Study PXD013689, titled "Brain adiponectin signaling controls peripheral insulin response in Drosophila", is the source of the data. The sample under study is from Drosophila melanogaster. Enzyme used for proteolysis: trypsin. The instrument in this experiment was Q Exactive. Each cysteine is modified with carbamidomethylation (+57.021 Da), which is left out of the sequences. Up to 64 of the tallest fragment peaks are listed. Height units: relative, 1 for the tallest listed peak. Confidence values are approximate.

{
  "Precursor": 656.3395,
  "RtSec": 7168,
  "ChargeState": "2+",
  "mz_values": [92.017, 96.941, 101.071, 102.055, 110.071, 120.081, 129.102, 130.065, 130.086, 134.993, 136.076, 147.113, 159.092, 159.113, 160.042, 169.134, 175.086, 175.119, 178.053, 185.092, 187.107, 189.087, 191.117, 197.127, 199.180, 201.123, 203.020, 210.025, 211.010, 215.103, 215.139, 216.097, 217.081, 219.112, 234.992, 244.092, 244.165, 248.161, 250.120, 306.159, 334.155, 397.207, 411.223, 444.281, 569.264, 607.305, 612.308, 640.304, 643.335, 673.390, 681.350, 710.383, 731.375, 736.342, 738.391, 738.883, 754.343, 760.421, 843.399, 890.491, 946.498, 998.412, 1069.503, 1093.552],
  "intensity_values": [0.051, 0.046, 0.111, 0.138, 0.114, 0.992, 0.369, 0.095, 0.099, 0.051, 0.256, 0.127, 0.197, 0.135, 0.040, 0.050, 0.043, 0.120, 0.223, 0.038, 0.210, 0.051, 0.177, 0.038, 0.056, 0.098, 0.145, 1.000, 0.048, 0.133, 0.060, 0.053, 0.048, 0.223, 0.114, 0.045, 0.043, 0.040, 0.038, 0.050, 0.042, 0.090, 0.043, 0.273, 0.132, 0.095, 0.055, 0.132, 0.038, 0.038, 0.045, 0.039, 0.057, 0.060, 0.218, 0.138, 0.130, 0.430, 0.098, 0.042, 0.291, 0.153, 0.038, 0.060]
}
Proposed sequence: FAFWSTQPVTK 99%
Chemical formula: C64H90N14O16
Theoretical neutral mass: 1310.6659 Da
Precursor mass error: -1.1 ppm
Cleavages seen: 7 of 10
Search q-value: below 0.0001
Neutral mass: 1310.664 Da
Order taken from the database: F1-A2, T6-Q7, P8-V9
What each peak is: Imm-Q at 101.071 | Imm-F at 120.081 | y1-H2O at 129.102 | y1-NH3 at 130.086 | y1 at 147.113 | Imm-W at 159.092 | a2 at 191.117 | b2 at 219.112 | y2 at 248.161 | y4 at 444.281 | y6 at 673.390 | y7 at 760.421 | y8 at 946.498 | y9 at 1093.552